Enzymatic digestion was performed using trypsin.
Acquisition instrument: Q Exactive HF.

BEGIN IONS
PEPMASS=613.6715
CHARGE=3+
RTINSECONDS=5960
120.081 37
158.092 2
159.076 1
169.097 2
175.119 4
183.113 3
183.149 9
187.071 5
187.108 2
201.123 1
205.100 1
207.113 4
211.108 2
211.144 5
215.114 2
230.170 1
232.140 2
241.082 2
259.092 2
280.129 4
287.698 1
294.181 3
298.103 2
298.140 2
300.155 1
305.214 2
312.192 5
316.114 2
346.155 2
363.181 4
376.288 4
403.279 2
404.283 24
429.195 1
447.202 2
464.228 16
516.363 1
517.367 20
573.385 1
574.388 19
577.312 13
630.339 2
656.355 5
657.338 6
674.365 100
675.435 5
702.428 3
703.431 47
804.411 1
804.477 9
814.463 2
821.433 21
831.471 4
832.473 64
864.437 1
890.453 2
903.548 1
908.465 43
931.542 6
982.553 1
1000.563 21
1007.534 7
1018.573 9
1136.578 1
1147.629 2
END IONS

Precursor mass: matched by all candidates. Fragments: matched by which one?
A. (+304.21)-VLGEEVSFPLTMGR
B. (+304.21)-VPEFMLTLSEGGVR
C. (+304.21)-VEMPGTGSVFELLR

A; (+304.21)-VLGEEVSFPLTMGR. How many b and y ions match? 17 for A, 2 for B and 2 for C.

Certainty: 99%
Fragment ions: 120.08 is imm F | 158.09 is y1-NH3 | 159.08 is internal-GE-CO | 169.10 is internal-VS-H2O | 175.12 is y1 | 183.15 is internal-PL-CO | 187.07 is internal-GE | 187.11 is internal-VS | 211.14 is internal-PL | 215.11 is y2-NH3 | 232.14 is y2 | 241.08 is internal-EE-H2O | 259.09 is internal-EE | 294.18 is internal-PLT-H2O | 298.10 is internal-GEE-H2O | 300.16 is internal-LGE | 305.21 is cleaved tag | 312.19 is internal-PLT | 316.11 is internal-GEE | 346.16 is y3-NH3 | 363.18 is y3 | 376.29 is a1 | 404.28 is b1 | 429.20 is internal-LGEE | 447.20 is y4-NH3 | 464.23 is y4 | 517.37 is b2 | 574.39 is b3 | 577.31 is y5 | 656.36 is y6-H2O | 657.34 is y6-NH3 | 674.37 is y6 | 675.44 is a4 | 703.43 is b4 | 804.41 is y7-NH3 | 804.48 is a5 | 814.46 is b5-H2O | 821.43 is y7 | 832.47 is b5 | 890.45 is y8-H2O | 903.55 is a6 | 908.47 is y8 | 931.54 is b6 | 1000.56 is b7-H2O | 1007.53 is y9 | 1018.57 is b7 | 1136.58 is y10 | 1147.63 is b8-H2O